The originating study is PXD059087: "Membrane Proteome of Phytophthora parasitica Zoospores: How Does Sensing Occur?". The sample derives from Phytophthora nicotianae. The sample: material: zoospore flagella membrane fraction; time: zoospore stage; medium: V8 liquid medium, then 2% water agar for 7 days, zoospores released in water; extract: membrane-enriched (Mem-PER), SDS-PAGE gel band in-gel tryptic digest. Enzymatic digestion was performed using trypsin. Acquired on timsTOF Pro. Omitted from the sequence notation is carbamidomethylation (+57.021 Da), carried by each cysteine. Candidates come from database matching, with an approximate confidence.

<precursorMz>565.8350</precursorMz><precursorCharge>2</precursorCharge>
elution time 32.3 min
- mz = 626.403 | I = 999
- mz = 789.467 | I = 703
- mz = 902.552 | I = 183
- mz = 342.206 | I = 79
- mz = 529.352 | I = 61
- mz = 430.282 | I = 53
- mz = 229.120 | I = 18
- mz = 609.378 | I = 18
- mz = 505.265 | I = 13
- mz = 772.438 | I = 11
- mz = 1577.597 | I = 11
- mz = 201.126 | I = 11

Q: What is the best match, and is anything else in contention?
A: DLIYPVVVGR
Reliability: 99%
Runners-up: nothing close

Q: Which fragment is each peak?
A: 201.126 a2; 229.120 b2; 342.206 b3; 430.282 y4; 505.265 b4; 529.352 y5; 609.378 y6-NH3; 626.403 y6; 772.438 y7-NH3; 789.467 y7; 902.552 y8

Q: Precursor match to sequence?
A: Calculation gives m/z 565.8320, hence an error of +5.2 ppm.